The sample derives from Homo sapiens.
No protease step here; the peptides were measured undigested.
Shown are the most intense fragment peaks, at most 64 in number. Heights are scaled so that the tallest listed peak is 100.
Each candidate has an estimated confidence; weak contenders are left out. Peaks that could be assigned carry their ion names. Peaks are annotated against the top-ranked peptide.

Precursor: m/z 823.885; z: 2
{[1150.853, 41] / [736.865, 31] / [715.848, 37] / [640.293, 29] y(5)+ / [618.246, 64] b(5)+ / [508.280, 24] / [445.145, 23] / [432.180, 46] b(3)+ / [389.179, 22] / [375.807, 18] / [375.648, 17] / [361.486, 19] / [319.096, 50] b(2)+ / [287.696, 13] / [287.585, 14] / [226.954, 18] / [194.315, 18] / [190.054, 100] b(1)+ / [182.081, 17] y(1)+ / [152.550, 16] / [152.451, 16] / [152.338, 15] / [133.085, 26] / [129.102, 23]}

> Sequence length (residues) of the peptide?
The peptide has 13 residues.

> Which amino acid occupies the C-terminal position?
That is tyrosine (Y).

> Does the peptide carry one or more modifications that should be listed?
Yes, record acetylation on the N-terminus and oxidation on M1.

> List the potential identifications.
[Acetyl]-M[Oxidation]ELGELLYNKSEY
Probability: 99%

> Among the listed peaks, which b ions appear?
b1, b2, b3 and b5.

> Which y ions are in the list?
y1 and y5.

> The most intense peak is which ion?
For m/z 190.054, the assignment is b(1)+: the first residue (M), charge 1+.

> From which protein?
Dynactin subunit 5 (DCTN5, Q9BTE1), residues 1 to 13.